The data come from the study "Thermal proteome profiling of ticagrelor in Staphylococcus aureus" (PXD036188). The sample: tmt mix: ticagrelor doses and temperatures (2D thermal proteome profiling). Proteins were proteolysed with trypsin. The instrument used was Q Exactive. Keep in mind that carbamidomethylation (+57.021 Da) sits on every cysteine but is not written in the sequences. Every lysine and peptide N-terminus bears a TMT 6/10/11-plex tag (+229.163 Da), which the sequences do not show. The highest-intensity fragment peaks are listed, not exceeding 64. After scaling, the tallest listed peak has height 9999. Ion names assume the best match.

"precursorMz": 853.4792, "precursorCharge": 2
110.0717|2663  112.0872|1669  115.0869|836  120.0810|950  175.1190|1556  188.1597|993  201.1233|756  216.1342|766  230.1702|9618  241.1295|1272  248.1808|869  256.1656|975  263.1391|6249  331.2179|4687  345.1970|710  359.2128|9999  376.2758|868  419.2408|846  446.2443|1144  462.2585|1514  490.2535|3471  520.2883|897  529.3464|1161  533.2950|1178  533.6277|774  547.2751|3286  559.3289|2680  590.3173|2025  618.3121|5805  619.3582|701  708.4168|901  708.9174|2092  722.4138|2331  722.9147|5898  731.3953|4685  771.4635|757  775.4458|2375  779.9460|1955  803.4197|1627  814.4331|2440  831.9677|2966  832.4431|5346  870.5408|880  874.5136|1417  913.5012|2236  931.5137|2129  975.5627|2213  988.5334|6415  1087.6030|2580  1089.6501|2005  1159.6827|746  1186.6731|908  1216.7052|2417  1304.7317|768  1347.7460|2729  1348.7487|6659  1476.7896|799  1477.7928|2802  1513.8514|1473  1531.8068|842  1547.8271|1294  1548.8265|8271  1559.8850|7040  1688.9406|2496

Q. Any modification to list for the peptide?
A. Modifications to report: none.

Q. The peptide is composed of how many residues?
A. It has 14 residues.

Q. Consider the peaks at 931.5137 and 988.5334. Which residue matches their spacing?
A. Here the gap is 57.0197, a match for glycine (G) with its residue mass of 57.0215.

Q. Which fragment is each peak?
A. y2 +PF = 263.1391 | y3 +R = 419.2408 | y4 +T = 520.2883 | y5 +V = 619.3582 | y7 +GV = 775.4458 | y8 +V = 874.5136 | y9 +T = 975.5627 | y11 +AL = 1159.6827 | y12 +G = 1216.7052 | y13 +M = 1347.7460 | b1 +E = 359.2128 | b2 +M = 490.2535 | b3 +G = 547.2751 | b4 +A = 618.3121 | b5 +L = 731.3953 | b6 +T = 832.4431 | b7 +V = 931.5137 | b8 +G = 988.5334 | b9 +V = 1087.6030 | b10 +V = 1186.6731 | b12(2+) +TR = 722.4138 | b6-H2O = 814.4331 | b7-H2O = 913.5012 | a1 = 331.2179 | a2 = 462.2585 | a4 = 590.3173 | internal TV = 201.1233 | internal VGV = 256.1656 | imm. R-NH3 = 112.0872 | imm. F = 120.0810 | intact tag = 230.1702

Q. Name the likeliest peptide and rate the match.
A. EMGALTVGVVTRPF (0.99)

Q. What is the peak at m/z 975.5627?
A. What appears at m/z 975.5627 is y9, namely the last 9 residues (TVGVVTRPF), charge 1+.